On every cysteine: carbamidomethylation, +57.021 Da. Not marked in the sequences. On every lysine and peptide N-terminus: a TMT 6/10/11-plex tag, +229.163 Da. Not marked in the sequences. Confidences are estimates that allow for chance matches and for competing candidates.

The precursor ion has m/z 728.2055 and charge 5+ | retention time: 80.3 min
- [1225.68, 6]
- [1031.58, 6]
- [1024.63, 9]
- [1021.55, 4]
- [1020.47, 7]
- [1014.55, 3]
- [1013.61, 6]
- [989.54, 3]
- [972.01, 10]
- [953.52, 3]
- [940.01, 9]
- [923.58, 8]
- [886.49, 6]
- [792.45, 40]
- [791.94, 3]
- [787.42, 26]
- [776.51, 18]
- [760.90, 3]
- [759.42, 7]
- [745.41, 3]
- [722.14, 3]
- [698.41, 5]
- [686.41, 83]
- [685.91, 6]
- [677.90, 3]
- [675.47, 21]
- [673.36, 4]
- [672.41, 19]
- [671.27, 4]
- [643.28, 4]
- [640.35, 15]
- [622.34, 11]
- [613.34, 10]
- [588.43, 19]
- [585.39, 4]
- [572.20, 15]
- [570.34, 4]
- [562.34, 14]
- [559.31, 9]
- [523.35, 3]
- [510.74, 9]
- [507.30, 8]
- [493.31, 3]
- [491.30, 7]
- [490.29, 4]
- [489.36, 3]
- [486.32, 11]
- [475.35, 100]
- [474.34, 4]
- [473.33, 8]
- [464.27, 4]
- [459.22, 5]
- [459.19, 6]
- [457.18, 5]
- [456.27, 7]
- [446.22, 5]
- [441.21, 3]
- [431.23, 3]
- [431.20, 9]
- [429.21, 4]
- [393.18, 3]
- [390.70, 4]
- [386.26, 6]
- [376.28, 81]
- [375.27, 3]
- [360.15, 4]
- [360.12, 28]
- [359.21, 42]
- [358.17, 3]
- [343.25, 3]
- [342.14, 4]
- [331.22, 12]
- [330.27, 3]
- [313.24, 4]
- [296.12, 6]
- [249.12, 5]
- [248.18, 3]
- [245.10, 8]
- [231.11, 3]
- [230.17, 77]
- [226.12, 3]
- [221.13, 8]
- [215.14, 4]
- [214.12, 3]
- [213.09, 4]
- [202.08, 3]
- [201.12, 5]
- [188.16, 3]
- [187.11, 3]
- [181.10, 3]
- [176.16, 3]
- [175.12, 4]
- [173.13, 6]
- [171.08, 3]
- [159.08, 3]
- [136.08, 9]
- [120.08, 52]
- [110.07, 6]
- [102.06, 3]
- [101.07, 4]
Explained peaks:
y2 475.35
b8^2 686.41
y1 376.28
whole tag 230.17
immonium F 120.08
b1 359.21
b10^2 792.45
int DPM(+15.99) 360.12
b5 787.42
y4 675.47
y3 588.43
y5 776.51
b4 640.35
int PDPM(+15.99)D 572.20
a1 331.22
b4-H2O 622.34
int QK 486.32
b13^2 972.01
y7 1024.63
int PM(+15.99) 245.10
y6 923.58
int TF-CO 221.13
a5 759.42
b2 456.27
int VT-CO 173.13
int PM(+15.99)DV 459.19
b6 886.49
int QKPD 698.41
int TF 249.12
int VT 201.12
int PDPM(+15.99) 457.18
int KPD 570.34
int PD 213.09
int LT 215.14
int PDPM(+15.99)DV 671.27
immonium Q 101.07
int VQK 585.39
int PPSF 429.21
int TGSN 360.15
int SN 202.08
b7 1014.55
int GSNV 358.17
int TF-H2O 231.11
immonium E 102.06
int TG 159.08
int PSFV 431.23
int NV 214.12
Candidate: EPPSFVQKPDPM(+15.99)DVLTGSNVTFTSIVK (very high, 99%)
Mods: oxidation on M12
Monoisotopic mass: 3635.9729 Da
Mass error: +5.0 ppm
Matched intensity: 74%
Cleavages seen: 16 of 26
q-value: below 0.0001
Protein: Titin (Ttn, A2ASS6)
Location: 8661-8687
Taxon: Mus musculus
Precursor neutral mass: 3635.991 Da
Order not fixed by the main ion series: P3-S4, P9-D10, P11-D13, V14-V20

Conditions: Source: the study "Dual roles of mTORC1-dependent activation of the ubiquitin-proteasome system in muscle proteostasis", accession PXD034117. The sample under study is from Mus musculus. Sample details: material: skeletal muscle. The enzyme used for digestion was trypsin. Acquisition instrument: Q Exactive HF.